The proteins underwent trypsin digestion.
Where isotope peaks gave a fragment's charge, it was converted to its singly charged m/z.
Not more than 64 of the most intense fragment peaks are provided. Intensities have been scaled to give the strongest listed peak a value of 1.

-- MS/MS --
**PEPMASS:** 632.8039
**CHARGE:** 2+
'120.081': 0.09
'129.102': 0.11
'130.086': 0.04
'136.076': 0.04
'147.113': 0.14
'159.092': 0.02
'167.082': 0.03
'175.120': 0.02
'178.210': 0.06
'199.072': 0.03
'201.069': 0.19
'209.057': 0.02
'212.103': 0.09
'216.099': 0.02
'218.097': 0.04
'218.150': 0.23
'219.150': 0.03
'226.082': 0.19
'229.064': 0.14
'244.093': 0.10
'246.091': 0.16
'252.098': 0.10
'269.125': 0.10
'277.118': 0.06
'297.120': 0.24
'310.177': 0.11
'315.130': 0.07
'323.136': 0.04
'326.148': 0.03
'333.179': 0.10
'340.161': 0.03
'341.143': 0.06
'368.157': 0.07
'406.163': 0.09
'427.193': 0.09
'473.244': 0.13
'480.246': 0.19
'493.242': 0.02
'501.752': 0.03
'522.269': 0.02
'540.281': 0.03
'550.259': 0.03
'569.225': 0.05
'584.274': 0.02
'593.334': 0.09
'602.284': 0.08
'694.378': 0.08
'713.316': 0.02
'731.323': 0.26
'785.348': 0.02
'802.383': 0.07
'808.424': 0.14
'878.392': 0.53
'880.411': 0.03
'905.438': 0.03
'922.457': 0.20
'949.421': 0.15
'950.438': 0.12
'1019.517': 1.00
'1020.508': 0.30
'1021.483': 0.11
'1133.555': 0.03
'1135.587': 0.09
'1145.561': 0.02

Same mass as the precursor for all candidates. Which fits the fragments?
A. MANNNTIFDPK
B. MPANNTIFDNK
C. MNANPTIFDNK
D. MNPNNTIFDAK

D, that is, MNPNNTIFDAK. Matching b and y ions: 3 for A, 2 for B, 4 for C and 11 for D.

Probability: 99%
Annotated peaks: {"120.081": "imm(F)", "129.102": "y1-H2O", "130.086": "y1-NH3", "147.113": "y1", "218.097": "a2", "218.150": "y2", "229.064": "b2-NH3", "246.091": "b2", "326.148": "internal NPN", "333.179": "y3", "427.193": "internal PNNT", "480.246": "y4", "501.752": "y9-NH3++", "540.281": "internal PNNTI", "593.334": "y5", "694.378": "y6", "808.424": "y7", "905.438": "y8-NH3", "922.457": "y8", "1019.517": "y9", "1133.555": "y10"}